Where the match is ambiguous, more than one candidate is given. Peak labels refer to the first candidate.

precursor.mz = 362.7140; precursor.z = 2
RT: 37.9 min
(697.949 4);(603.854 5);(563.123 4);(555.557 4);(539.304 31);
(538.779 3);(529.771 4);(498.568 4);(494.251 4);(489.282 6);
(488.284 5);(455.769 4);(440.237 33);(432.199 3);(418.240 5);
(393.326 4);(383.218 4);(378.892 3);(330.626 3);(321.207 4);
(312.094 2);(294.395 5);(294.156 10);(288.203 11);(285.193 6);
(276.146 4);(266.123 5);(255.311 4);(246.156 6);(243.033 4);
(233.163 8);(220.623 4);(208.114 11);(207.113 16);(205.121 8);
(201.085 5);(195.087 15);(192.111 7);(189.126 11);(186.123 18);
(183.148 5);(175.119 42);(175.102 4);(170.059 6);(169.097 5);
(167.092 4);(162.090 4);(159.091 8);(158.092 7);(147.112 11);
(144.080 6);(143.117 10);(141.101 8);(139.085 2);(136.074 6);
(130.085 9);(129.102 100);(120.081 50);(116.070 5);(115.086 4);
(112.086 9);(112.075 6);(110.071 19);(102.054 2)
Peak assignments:
* 175.119 = y1 +R
* 246.156 = y2 +A
* 383.218 = y3 +H
* 440.237 = y4 +G
* 220.623 = y4²⁺
* 539.304 = y5 +V
* 186.123 = b2 +GK
* 285.193 = b3 +V
* 158.092 = y1-NH3
* 169.097 = b2-NH3
* 266.123 = int GHA
* 294.156 = int VGH
* 110.071 = immonium H
* 112.086 = immonium R-NH3
Match: GKVGHAR
How sure: probable, 95%
Mods: none | Molecular formula: C30H53N13O8 | Calculated monoisotopic mass: 723.4140 Da | Mass error: -0.8 ppm | Cleavages seen: 5 of 6

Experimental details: Conditions of this sample: run type: standard. Precursor fragmentation: HCD. No biological sample was used; the peptides were synthesised.